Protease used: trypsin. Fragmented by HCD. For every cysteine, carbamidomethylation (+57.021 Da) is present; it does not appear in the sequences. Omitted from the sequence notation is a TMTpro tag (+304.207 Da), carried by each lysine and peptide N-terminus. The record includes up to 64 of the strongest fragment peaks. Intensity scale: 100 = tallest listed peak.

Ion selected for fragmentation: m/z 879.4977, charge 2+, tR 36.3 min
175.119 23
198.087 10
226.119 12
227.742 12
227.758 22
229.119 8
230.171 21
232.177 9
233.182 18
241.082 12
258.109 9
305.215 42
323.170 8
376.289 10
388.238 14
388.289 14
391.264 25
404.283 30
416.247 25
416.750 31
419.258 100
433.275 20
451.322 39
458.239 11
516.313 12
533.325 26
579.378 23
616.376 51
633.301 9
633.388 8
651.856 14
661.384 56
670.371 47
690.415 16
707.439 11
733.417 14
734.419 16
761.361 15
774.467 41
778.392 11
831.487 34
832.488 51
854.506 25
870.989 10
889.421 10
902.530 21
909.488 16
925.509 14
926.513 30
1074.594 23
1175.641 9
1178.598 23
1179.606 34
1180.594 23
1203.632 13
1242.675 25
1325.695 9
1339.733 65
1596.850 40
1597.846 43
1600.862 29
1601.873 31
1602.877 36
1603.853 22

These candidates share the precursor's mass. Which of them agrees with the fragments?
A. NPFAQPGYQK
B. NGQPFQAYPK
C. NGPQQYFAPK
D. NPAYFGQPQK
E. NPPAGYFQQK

Choice E (NPPAGYFQQK). The b and y ions that match come to 9 for A, 4 for B, 4 for C, 8 for D and 11 for E.

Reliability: 0.99
Fragment annotation: 226.119 int(PAG); 305.215 whole tag; 323.170 int(PPAG); 391.264 a1; 419.258 b1; 451.322 y1; 516.313 b2; 579.378 y2; 633.301 int(PPAGYF); 670.371 y9^2+; 690.415 y3-NH3; 707.439 y3; 854.506 y4; 870.989 prec-NH3^2+; 1074.594 y6; 1179.606 b8; 1242.675 y8; 1339.733 y9